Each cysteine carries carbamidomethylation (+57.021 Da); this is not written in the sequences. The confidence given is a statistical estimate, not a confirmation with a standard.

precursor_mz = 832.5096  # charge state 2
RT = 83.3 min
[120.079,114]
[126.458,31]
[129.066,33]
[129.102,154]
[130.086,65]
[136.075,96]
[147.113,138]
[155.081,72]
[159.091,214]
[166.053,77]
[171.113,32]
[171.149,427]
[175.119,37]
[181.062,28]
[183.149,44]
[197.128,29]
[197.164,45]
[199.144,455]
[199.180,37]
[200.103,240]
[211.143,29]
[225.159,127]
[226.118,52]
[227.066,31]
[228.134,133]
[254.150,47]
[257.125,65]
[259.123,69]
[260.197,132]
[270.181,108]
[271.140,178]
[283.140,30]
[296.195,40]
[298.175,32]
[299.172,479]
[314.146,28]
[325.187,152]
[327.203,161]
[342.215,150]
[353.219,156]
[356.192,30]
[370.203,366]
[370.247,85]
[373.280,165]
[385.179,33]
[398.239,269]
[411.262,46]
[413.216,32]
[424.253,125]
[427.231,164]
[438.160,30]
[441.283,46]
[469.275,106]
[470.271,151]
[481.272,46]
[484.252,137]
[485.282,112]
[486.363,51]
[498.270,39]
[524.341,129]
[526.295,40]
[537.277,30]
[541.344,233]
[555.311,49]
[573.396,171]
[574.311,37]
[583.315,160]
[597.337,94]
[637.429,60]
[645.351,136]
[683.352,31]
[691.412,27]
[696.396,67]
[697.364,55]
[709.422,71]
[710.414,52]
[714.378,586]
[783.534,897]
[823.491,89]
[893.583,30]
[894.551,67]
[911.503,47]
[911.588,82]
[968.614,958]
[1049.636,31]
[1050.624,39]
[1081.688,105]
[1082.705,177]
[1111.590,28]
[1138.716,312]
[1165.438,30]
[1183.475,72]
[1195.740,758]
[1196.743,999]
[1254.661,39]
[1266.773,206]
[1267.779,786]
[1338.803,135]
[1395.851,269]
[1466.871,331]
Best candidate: VVAGAAGGIGQPLSLLLK
Estimated confidence: 0.99
Calculated mass: 1663.0032 Da | Intensity explained: 61% | Cleavages seen: 15 of 17 | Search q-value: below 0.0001 | Protein's organism: Sordaria macrospora | Measured neutral mass: 1663.005 Da | Cleavage: one end was not made by the enzyme | Order not fixed by the main ion series: P12-L13
Peak annotations:
| m/z | ion |
|---|---|
| 147.113 | y1+ +K |
| 260.197 | y2+ +L |
| 373.280 | y3+ +L |
| 486.363 | y4+ +L |
| 573.396 | y5+ +S |
| 783.534 | y7+ +PL |
| 911.588 | y8+ +Q |
| 968.614 | y9+ +G |
| 1081.688 | y10+ +I |
| 541.344 | y10++ |
| 1138.716 | y11+ +G |
| 1195.740 | y12+ +G |
| 1266.773 | y13+ +A |
| 199.144 | b2+ +VV |
| 270.181 | b3+ +A |
| 327.203 | b4+ +G |
| 398.239 | b5+ +A |
| 469.275 | b6+ +A |
| 526.295 | b7+ +G |
| 583.315 | b8+ +G |
| 696.396 | b9+ +I |
| 129.102 | y1-H2O+ |
| 130.086 | y1-NH3+ |
| 893.583 | y8-H2O+ |
| 894.551 | y8-NH3+ |
| 171.149 | a2+ |
| 370.247 | a5+ |
| 441.283 | a6+ |
| 823.491 | prec-H2O++ |
| 129.066 | internal-AG |
| 171.113 | internal-VA |
| 183.149 | internal-PL-CO |
| 200.103 | internal-AGA |
| 211.143 | internal-PL |
| 226.118 | internal-QP |
| 228.134 | internal-VAG |
| 257.125 | internal-GAAG |
| 271.140 | internal-AGAA |
| 283.140 | internal-GQP |
| 298.175 | internal-PLS |
| 299.172 | internal-IGQ |
| 356.192 | internal-GIGQ |
| 411.262 | internal-PLSL |
| 524.341 | internal-PLSLL |
| 637.429 | internal-PLSLLL |
| 1196.743 | y12+ M+1 |

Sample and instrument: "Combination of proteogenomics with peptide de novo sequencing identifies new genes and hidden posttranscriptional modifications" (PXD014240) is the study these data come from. Sample source (organism): Sordaria macrospora. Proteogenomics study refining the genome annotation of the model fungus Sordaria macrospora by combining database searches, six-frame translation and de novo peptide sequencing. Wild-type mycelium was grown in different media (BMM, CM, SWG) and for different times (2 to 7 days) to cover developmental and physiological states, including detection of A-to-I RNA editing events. Sample details: strain: R19027 (wild type); genotype: wild type; genome: PRJNA391581; material: mycelium; time: 7 days; medium: BMM liquid medium; method: trypsin digestion, pH 8. The enzyme used for digestion was trypsin.